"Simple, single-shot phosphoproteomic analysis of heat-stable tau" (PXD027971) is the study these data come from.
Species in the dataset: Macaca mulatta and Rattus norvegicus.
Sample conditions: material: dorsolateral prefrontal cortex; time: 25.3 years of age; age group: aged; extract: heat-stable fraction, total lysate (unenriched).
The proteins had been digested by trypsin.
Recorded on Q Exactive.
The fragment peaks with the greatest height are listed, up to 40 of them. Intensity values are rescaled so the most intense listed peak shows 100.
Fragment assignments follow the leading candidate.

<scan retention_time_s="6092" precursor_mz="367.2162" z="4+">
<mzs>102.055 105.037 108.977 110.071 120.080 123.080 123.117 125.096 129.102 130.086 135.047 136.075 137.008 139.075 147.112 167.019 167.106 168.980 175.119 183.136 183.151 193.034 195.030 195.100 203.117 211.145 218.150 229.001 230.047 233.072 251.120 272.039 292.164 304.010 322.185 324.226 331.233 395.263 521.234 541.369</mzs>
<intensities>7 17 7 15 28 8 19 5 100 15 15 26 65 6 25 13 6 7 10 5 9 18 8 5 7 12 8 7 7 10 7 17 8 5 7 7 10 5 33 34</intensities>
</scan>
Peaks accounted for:
- y1 +K, 147.112
- y2 +A, 218.150
- y3 +L, 331.233
- y5 +PL, 541.369
- b2 +KY, 292.164
- b4 +ND, 521.234
- y1-H2O, 129.102
- y1-NH3, 130.086
- int PLL, 324.226
- int PLLA, 395.263
- immonium Y, 136.075
Possible sequences:
  KYNDIYKPLLAK: high, 99%
PTMs: none | Formula: C70H112N16O18 | Calculated mass: 1464.8341 Da | Precursor error: +1.1 ppm | Share of listed intensity explained: 44% | Cleavages seen: 6 of 11 | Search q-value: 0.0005